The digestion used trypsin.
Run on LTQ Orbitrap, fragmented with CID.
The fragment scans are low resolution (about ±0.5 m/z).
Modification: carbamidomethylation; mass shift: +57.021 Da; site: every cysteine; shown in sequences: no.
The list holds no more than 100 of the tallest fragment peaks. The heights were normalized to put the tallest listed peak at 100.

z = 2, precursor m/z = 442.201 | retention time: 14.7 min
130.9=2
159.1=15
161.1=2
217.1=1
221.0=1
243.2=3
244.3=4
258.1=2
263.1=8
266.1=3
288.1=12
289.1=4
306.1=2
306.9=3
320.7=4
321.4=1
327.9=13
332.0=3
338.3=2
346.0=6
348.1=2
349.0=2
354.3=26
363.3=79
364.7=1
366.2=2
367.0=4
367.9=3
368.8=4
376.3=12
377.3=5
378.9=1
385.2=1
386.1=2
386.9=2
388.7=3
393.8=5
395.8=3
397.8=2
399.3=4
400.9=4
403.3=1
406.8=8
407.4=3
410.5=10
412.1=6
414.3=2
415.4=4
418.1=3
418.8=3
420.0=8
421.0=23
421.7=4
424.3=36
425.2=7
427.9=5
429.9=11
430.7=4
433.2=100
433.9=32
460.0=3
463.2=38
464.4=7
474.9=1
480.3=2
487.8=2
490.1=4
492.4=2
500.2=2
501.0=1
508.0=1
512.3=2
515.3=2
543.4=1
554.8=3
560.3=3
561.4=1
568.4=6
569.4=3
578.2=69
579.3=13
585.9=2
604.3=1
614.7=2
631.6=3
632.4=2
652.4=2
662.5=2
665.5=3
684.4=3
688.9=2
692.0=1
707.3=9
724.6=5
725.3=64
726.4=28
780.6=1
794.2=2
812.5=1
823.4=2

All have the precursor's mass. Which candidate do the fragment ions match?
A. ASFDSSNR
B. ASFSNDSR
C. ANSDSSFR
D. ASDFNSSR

Result: A, ASFDSSNR. Number of matched b and y ions: 12 for A, 8 for B, 4 for C and 9 for D.

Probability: 99%
Fragment ions: 159.1 (b2) | 288.1 (b3-H2O) | 354.3 (y6-H2O²⁺) | 363.3 (y6²⁺) | 376.3 (y3) | 433.2 (prec-H2O²⁺) | 463.2 (y4) | 490.1 (b5-H2O) | 560.3 (y5-H2O) | 561.4 (y5-H2O iso1) | 578.2 (y5) | 579.3 (y5 iso1) | 707.3 (y6-H2O) | 725.3 (y6) | 726.4 (y6 iso1)